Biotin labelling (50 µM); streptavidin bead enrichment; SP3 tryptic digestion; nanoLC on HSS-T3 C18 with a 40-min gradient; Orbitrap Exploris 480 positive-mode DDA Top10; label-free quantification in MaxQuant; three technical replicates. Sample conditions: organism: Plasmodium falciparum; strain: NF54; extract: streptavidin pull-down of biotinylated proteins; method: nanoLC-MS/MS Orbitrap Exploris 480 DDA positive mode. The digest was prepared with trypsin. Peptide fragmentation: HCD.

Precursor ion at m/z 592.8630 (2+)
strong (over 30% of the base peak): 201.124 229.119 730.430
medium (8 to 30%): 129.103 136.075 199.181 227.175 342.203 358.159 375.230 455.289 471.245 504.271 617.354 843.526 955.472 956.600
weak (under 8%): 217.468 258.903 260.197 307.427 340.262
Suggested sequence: DILLLLEDIK (prob. 99%)
PTMs: none
Formula: C55H97N11O17
Calculated monoisotopic mass: 1183.7064 Da
Precursor error: +4.3 ppm
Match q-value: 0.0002
Precursor neutral mass: 1183.711 Da
Peak labels: 129.10 is y1-H2O, 199.18 is internal-IL-CO, 201.12 is a2, 227.18 is internal-IL, 229.12 is b2, 260.20 is y2, 340.26 is internal-ILL, 342.20 is b3, 375.23 is y3, 455.29 is b4, 471.25 is internal-LLED, 504.27 is y4, 617.35 is y5, 730.43 is y6, 843.53 is y7, 956.60 is y8